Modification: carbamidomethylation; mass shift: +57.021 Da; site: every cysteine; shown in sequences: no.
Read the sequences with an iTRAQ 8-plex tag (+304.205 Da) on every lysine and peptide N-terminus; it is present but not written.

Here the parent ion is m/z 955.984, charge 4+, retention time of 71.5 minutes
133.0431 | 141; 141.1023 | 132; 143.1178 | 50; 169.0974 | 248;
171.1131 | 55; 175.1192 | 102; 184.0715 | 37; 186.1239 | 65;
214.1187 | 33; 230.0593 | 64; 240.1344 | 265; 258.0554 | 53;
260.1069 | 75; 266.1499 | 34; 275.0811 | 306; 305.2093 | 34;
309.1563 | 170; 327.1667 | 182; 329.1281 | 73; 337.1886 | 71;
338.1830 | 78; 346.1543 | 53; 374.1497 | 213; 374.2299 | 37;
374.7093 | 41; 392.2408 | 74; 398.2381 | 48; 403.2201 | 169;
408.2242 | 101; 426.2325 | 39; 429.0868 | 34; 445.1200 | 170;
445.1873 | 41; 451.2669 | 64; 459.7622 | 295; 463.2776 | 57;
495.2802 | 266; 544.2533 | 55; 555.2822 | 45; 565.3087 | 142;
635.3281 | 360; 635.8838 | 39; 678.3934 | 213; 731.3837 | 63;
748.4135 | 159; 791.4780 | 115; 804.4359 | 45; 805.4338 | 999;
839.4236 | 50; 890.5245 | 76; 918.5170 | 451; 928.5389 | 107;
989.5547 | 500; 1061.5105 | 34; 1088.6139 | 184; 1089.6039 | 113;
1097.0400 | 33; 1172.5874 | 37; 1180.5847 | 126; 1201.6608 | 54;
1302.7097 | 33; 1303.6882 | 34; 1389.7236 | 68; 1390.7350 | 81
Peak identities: 175.1192 y1; 338.1830 y2; 451.2669 y3; 565.3087 y4; 678.3934 y5; 791.4780 y6; 928.5389 y7; 1201.6608 y9; 1302.7097 y10; 1389.7236 y11; 1180.5847 y21++; 392.2408 b1; 463.2776 b2; 635.3281 b4; 748.4135 b5; 805.4338 b6; 918.5170 b7; 989.5547 b8; 1088.6139 b9; 890.5245 a7; 141.1023 int PA-CO; 143.1178 int LG-CO; 169.0974 int PA; 171.1131 int LG; 186.1239 int NV-CO; 214.1187 int NV; 240.1344 int PAA; 260.1069 int VC; 275.0811 int CN; 327.1667 int PAAS; 374.1497 int VCN; 426.2325 int PAASV; 445.1873 int AVCN; 555.2822 int PAASVE; 133.0431 Imm-C(cam); 305.2093 cleaved tag; 1089.6039 b9 iso1; 1390.7350 y11 iso1
Top candidate: SAGDLGIAVCNVPAASVEETADSTLCHILNLYR
Confidence: 99%
Molecular formula: C156[13C]7H266N45[15N]O55S2
Explained intensity: 74%
Bond coverage: 19 of 32
Order not fixed by the main ion series: G3-D4, C10-V12, P13-D22, L25-C26

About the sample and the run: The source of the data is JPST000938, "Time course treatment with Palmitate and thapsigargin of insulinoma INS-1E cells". Source species: Rattus rattus. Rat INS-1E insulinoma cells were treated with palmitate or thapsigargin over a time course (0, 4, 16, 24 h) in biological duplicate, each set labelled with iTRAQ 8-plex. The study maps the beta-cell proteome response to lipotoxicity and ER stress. Conditions of this sample: material: INS-1E insulinoma cells; strain: INS-1E. Digestion: trypsin. The peptide ions were fragmented by HCD; the mass spectrometer was LTQ Orbitrap Velos.